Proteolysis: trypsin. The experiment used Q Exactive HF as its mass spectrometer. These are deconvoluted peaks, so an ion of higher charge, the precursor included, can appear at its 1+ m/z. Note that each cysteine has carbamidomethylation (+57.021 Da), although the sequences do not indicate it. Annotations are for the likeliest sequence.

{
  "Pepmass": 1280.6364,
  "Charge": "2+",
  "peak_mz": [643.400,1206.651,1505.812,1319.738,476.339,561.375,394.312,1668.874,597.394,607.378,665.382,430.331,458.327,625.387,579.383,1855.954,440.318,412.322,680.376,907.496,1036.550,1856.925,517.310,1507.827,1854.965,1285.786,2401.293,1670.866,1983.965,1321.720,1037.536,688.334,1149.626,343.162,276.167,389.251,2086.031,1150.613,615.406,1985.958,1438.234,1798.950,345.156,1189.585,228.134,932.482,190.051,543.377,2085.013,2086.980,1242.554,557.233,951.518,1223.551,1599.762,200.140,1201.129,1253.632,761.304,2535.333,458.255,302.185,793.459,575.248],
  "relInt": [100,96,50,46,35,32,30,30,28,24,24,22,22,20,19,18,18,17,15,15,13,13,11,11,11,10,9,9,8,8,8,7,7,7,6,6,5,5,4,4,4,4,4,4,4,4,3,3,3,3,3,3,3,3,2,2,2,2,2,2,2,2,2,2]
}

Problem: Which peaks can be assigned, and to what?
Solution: y10 at 1206.651, y12 at 1505.812, y11 at 1319.738, y13 at 1668.874, y5 at 680.376, y7 at 907.496, y8 at 1036.550, y4 at 517.310, y16 at 1983.965, b7-18 at 688.334, y9 at 1149.626, y2 at 276.167, y3 at 389.251, y17 isotope at 2086.031, y17 at 2085.013, b11-18 at 1223.551, y6 at 793.459

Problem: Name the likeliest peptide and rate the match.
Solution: IGFGTTEGEYWLGLENLYQLTR - 99%

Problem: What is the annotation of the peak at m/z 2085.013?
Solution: The peak at m/z 2085.013 is y17: the last 17 residues (TEGEYWLGLENLYQLTR), charge 1+.

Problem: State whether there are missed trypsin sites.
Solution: Missed cleavages: none.

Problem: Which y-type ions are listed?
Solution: y2, y3, y4, y5, y6, y7, y8, y9, y10, y11, y12, y13, y16 and y17.

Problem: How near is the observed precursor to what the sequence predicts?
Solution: That is an error of -2.5 ppm, since the calculated m/z is 1280.6396.